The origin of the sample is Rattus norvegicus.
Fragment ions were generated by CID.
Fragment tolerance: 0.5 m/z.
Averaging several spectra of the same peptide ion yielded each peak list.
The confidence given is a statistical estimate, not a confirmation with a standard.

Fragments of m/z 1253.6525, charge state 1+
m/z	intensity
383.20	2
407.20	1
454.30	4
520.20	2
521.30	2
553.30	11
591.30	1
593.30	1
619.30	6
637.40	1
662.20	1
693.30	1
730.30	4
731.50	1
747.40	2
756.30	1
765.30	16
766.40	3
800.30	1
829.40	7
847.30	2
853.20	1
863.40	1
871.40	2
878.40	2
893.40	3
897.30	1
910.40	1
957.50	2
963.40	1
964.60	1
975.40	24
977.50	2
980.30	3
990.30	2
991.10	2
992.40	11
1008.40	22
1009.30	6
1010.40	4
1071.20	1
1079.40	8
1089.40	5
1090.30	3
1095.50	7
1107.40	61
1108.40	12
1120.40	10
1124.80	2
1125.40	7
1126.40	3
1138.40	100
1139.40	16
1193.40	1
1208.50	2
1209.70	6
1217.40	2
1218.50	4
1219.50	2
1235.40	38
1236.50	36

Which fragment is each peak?
553.30 [y_5] | 765.30 [y_7 +PD] | 878.40 [y_8 +L] | 975.40 [y_9 +P] | 1138.40 [y_10 +Y] | 1008.40 [b_9] | 1107.40 [b_10 +V] | 1120.40 [y_10-H2O] | 1089.40 [b_10-H2O] | 1235.40 [precursor-H2O] | 766.40 [y_7+i] | 1009.30 [b_9+i] | 1090.30 [b_10-H2O+i] | 1108.40 [b_10+i] | 1139.40 [y_10+i]

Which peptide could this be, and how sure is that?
{"DYPLPDVAHVK": 0.99}

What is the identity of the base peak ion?
m/z 1138.40 is assigned as y_10, that is, the last 10 residues (YPLPDVAHVK), charge 1+.